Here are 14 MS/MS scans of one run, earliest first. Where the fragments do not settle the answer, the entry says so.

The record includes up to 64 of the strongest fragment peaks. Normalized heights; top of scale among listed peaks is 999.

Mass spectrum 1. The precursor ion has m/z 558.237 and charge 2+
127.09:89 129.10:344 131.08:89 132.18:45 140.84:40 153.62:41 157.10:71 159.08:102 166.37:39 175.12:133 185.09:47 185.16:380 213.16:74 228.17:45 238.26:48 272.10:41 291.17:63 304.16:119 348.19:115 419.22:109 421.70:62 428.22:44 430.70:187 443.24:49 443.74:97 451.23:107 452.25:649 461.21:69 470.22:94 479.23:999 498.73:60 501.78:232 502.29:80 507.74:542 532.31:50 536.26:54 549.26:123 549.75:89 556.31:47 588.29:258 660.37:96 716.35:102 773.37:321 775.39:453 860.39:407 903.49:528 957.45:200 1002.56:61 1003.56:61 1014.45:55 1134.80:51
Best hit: unidentified
Several fragments fit a peptide of similar m/z: IVKDQLAGSGK, charge 2, m/z 558.32; its peaks: 213.16 [b2] | 348.19 [y4] | 419.22 [y5] | 532.31 [y6] | 660.37 [y7] | 775.39 [y8] | 903.49 [y9] | 1002.56 [y10]

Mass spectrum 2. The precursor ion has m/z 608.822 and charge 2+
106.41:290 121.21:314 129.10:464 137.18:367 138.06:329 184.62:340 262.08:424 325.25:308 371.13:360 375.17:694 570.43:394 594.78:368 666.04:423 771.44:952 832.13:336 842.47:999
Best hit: M[Oxidation]NIAPEEIKR [very likely, 90%]
Fragment ions: 771.44 [y6] | 842.47 [y7] | 262.08 [b2] | 375.17 [b3]

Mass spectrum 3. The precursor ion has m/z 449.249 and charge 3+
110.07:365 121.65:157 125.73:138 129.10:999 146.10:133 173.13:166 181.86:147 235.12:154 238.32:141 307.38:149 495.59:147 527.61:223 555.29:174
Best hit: not identified

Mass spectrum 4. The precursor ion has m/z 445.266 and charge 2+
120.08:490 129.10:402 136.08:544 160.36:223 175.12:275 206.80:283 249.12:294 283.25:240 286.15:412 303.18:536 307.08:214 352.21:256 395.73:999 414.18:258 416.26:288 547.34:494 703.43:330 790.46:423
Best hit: VSGVKFPR [very likely, 85%]
Fragment ions: 175.12 [y1] | 547.34 [y4] | 703.43 [y6] | 352.21 [y6 2+] | 790.46 [y7] | 395.73 [y7 2+] | 120.08 [imm. F]

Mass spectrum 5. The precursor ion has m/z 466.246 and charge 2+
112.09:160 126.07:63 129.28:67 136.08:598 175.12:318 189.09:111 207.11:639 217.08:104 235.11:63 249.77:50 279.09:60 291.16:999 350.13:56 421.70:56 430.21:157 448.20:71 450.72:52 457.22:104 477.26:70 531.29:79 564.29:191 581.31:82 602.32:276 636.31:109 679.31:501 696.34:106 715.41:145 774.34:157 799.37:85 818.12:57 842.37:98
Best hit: SEIAELNR [likely, 80%]
Fragment ions: 175.12 [y1] | 531.29 [y4] | 602.32 [y5] | 715.41 [y6] | 217.08 [b2] | 189.09 [a2] | 112.09 [imm. R-NH3]

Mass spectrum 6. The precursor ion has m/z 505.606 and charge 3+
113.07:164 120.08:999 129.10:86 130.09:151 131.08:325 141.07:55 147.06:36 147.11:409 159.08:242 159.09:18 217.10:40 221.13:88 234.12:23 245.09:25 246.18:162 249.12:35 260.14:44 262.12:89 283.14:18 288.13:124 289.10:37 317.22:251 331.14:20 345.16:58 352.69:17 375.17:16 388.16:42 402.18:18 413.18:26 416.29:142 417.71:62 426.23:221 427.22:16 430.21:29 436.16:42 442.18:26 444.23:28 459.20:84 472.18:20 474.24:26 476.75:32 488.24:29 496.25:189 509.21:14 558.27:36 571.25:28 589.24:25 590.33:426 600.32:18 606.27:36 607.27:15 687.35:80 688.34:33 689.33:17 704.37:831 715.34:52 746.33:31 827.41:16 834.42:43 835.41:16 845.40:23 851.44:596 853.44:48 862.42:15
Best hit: none found

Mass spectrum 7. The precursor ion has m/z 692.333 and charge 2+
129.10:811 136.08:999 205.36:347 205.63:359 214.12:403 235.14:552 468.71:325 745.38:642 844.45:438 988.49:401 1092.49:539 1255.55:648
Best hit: KYNVSDEIMER [toss-up, 60%]
Fragment ions: 1092.49 [y9] | 1255.55 [y10] | 136.08 [imm. Y]

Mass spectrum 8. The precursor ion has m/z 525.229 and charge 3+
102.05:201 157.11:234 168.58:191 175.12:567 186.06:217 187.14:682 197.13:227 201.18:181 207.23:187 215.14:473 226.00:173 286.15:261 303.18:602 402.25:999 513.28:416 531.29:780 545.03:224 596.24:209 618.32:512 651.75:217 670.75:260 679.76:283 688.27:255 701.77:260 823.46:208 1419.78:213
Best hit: unidentified

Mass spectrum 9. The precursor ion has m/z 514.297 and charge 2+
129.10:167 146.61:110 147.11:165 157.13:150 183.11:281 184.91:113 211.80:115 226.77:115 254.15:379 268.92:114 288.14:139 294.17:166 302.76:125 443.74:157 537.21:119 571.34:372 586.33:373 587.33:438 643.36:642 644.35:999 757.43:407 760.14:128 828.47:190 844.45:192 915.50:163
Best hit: no peptide assigned

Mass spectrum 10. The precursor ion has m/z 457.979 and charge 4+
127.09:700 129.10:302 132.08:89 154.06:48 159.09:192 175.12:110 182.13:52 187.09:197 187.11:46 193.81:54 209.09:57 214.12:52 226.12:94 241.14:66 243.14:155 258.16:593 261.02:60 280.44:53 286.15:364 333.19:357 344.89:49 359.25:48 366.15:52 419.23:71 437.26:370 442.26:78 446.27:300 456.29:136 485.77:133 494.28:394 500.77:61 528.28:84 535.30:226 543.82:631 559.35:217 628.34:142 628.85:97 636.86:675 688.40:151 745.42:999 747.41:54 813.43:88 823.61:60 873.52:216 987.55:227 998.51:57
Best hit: unassigned
Several fragments fit a peptide of similar m/z: VWVNKGEILTGR, charge 3, m/z 457.93; its peaks: 175.12 [y1] | 286.15 [b2] | 333.19 [y3] | 446.27 [y4] | 559.35 [y5] | 688.40 [y6] | 745.42 [y7] | 873.52 [y8]

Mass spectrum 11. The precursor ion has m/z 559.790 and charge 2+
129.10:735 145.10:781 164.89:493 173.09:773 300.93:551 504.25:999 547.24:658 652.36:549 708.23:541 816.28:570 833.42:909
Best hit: TAISELPEMK [very likely, 90%]
Fragment ions: 504.25 [y4] | 833.42 [y7] | 173.09 [b2] | 129.10 [y1-H2O] | 145.10 [a2]

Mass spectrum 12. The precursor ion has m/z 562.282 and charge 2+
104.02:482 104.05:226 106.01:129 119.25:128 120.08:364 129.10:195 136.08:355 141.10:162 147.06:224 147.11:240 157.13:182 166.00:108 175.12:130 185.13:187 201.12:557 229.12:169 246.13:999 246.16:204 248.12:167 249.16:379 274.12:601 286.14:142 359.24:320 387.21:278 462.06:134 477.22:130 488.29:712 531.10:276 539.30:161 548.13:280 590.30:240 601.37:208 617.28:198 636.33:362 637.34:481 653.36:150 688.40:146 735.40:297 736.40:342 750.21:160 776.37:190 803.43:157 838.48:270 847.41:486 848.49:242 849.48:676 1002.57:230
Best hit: no peptide assigned

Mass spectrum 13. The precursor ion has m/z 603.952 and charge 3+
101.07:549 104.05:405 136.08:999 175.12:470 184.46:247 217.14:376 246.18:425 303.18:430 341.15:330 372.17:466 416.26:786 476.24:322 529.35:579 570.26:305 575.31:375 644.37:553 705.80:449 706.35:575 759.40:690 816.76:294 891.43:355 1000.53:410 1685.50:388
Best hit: IMDVEMSLGQMVDDVK [very likely, 90%]
Fragment ions: 246.18 [y2] | 476.24 [y4] | 575.31 [y5] | 706.35 [y6] | 891.43 [y8] | 570.26 [b5-H2O] | 217.14 [a2] | 101.07 [imm. Q] | 104.05 [imm. M]

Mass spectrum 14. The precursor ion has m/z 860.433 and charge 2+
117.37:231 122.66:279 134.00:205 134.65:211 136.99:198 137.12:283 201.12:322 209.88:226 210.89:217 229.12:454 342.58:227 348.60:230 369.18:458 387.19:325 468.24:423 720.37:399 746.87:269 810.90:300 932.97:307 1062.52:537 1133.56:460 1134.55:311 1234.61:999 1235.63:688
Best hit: unknown

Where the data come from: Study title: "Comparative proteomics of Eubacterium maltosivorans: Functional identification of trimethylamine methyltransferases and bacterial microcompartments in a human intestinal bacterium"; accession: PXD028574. The specimen is from Eubacterium maltosivorans. Enzyme used for proteolysis: trypsin. Instrument used: Orbitrap Exploris 480. Fragmentation used: HCD.